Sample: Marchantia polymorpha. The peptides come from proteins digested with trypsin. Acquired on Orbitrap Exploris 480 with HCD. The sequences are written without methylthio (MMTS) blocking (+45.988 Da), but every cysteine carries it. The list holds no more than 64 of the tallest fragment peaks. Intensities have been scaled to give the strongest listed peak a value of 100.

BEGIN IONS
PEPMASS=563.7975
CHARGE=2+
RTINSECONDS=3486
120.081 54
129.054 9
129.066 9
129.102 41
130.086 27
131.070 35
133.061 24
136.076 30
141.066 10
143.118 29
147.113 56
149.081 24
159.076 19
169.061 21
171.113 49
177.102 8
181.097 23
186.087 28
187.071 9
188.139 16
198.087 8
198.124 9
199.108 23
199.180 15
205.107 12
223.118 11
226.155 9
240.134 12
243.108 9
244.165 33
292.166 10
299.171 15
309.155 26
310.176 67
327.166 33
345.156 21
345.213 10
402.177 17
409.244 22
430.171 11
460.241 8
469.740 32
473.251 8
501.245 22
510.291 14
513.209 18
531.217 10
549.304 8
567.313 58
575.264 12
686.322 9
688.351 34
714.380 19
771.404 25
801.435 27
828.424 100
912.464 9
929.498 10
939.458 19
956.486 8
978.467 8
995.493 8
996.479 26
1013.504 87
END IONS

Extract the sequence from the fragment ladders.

Charge 2+ and m/z 563.7975 put the neutral mass of the precursor at 1125.580 Da.

For the y series, read from the C-terminus and start from water plus a proton (19.018):
y1 147.113: +128.095 = K
y2 310.176: +163.063 = Y
y3 409.244: +99.068 = V
y4 510.291: +101.047 = T
y5 567.313: +57.022 = G
y6 714.380: +147.067 = F
y7 771.404: +57.024 = G
y8 828.424: +57.020 = G
y9 956.486: +128.062 = Q
y10 1013.504: +57.018 = G
Taking the last y ion from MH+ leaves 113.08 = L/I

The b series is read from the N-terminus and starts from a proton (1.007):
b2 171.113: +170.106 = a gap (could be A + V, or G + L/I, in either order)
b3 299.171: +128.058 = Q

matched_peptide = IGQGGFGTVYK; calculated_mass = 1125.582 Da. Note that the steps do not separate L from I.

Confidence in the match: 99%
Interpreted peaks:
* 120.081 = imm. F
* 129.102 = y1-H2O
* 130.086 = y1-NH3
* 136.076 = imm. Y
* 141.066 = internal-GT-H2O
* 143.118 = a2
* 147.113 = y1
* 159.076 = internal-GT
* 171.113 = b2
* 186.087 = internal-GQ
* 243.108 = internal-GQG
* 292.166 = y2-H2O
* 299.171 = b3
* 310.176 = y2
* 409.244 = y3
* 469.740 = y9-H2O 2+
* 510.291 = y4
* 549.304 = y5-H2O
* 567.313 = y5
* 714.380 = y6
* 771.404 = y7
* 828.424 = y8
* 939.458 = y9-NH3
* 956.486 = y9
* 995.493 = y10-H2O
* 996.479 = y10-NH3
* 1013.504 = y10